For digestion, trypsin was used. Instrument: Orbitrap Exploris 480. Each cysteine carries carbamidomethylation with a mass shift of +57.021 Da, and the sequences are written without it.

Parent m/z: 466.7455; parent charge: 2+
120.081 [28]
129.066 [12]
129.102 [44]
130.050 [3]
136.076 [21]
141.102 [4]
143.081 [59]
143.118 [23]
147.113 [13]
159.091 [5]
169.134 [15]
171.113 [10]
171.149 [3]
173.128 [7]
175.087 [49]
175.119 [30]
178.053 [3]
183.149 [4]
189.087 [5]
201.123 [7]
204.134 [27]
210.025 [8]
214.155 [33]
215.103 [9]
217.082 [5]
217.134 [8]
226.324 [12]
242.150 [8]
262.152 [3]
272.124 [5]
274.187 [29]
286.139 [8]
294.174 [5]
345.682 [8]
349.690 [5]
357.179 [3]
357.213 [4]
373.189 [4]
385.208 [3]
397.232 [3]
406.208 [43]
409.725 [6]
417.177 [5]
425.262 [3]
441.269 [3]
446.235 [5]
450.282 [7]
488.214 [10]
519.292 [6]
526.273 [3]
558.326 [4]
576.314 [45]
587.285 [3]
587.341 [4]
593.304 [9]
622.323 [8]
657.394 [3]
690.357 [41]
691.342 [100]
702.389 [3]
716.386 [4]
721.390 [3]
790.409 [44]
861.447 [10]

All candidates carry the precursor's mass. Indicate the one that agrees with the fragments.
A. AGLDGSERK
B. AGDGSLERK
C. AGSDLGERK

A, sequence AGLDGSERK.

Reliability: 98%
Fragment annotation:
129.066 → b(2)
129.102 → y(1)-H2O
147.113 → y(1)
214.155 → a(3)
242.150 → b(3)
286.139 → internal-GLD
357.179 → b(4)
519.292 → y(4)
576.314 → y(5)
691.342 → y(6)
861.447 → y(8)